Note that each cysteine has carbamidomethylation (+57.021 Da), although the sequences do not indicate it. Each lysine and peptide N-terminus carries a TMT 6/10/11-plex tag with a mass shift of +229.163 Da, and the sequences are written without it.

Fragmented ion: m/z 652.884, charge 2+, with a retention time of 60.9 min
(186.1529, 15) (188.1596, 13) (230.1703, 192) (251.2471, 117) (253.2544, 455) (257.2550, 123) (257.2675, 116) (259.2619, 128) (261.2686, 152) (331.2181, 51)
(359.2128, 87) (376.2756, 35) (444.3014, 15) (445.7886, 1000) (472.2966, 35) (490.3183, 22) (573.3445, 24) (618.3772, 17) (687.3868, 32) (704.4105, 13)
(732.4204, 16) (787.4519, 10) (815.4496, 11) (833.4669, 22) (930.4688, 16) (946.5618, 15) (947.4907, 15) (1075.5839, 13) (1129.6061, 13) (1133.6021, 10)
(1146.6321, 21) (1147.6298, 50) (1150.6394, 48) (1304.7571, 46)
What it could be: {"ELTNQNK": "90%"}
PTMs: only the fixed ones
Calculated mass: 1303.7502 Da
Intensity explained: 21%
Bond coverage: 6 of 6
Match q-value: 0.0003
Source protein: Nucleoprotein TPR (MGAL_10B042944, A0A8B6CXG1)
Residues: 1156-1162
Organism: Mytilus galloprovincialis
Precursor neutral mass: 1303.753 Da
Stretches of unproven order: none
Explained peaks: 376.2756: y1, 490.3183: y2, 618.3772: y3, 732.4204: y4, 833.4669: y5, 359.2128: b1, 472.2966: b2, 573.3445: b3, 687.3868: b4, 815.4496: b5, 331.2181: a1, 444.3014: a2, 787.4519: a5, 1304.7571: precursor, 230.1703: intact tag

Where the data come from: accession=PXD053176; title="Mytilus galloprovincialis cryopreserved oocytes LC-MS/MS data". The sample was taken from Mytilus galloprovincialis. Conditions of this sample: material: oocytes; multiplexed conditions: seawater control, DMSO 1.5 M, ethylene glycol 1.5 M, each cryoprotectant with flash freezing or monitored slow freezing; fraction: 4. Protein cleavage by trypsin. The peptides were measured on LTQ Orbitrap Elite.